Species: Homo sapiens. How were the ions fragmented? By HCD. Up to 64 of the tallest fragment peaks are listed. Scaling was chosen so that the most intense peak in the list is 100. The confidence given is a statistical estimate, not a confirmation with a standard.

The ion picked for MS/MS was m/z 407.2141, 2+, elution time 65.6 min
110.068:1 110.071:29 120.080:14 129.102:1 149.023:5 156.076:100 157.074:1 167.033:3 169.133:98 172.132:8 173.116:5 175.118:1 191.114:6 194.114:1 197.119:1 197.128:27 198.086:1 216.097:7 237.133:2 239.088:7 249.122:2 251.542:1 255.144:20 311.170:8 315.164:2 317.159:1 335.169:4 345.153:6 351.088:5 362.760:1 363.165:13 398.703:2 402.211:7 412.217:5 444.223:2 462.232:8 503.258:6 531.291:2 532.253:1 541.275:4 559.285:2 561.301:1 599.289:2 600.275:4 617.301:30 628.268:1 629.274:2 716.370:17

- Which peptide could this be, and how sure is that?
  - PVNTFVH	99%

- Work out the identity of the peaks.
    110.071 H immonium
  120.080 F immonium
  156.076 y1
  169.133 a2
  197.128 b2
  198.086 internal NT-H2O
  216.097 internal NT
  237.133 y2-H2O
  249.122 internal TF
  255.144 y2
  311.170 b3
  315.164 internal VNT
  345.153 internal NTF-H2O
  363.165 internal NTF
  398.703 parent-NH3++
  402.211 y3
  412.217 b4
  462.232 internal VNTF
  503.258 y4
  531.291 a5
  541.275 b5-H2O
  559.285 b5
  599.289 y5-H2O
  600.275 y5-NH3
  617.301 y5
  716.370 y6

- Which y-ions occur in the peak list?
  y1, y2, y3, y4, y5 and y6.

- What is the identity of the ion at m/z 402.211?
  At m/z 402.211 the ion is y3, which denotes the last 3 residues (FVH), charge 1+.

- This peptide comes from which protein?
  Ribonuclease pancreatic (RNASE1, P07998), residues 70 to 76.

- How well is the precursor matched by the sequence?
  The m/z should be 407.2163 in theory, so the error is -5.5 ppm.